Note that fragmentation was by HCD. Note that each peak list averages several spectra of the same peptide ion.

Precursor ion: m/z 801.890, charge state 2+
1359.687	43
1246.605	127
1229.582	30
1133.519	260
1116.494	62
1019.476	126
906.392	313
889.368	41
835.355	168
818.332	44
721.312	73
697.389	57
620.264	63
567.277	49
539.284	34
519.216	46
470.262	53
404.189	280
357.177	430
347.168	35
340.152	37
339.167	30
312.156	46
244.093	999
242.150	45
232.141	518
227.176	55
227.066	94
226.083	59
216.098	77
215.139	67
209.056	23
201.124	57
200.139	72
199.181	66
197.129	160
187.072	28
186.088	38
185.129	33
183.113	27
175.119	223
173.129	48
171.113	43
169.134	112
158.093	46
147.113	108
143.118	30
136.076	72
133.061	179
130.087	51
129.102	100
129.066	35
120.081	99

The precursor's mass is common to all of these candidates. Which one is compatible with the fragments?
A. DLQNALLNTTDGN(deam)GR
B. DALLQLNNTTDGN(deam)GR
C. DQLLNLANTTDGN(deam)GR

C
Count the b and y ions that match: 10 for A, 9 for B and 17 for C.

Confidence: near certain
Fragment matches:
* 175.119 = y1 +R
* 232.141 = y2 +G
* 347.168 = y3 +N(deam)
* 404.189 = y4 +G
* 519.216 = y5 +D
* 620.264 = y6 +T
* 721.312 = y7 +T
* 835.355 = y8 +N
* 906.392 = y9 +A
* 1019.476 = y10 +L
* 1133.519 = y11 +N
* 1246.605 = y12 +L
* 1359.687 = y13 +L
* 244.093 = b2 +DQ
* 357.177 = b3 +L
* 470.262 = b4 +L
* 697.389 = b6 +NL
* 158.093 = y1-NH3
* 818.332 = y8-NH3
* 889.368 = y9-NH3
* 1116.494 = y11-NH3
* 1229.582 = y12-NH3
* 226.083 = b2-H2O
* 227.066 = b2-NH3
* 339.167 = b3-H2O
* 340.152 = b3-NH3
* 216.098 = a2
* 185.129 = internal LA
* 186.088 = internal AN
* 199.181 = internal LL-CO
* 227.176 = internal LL
* 242.150 = internal QL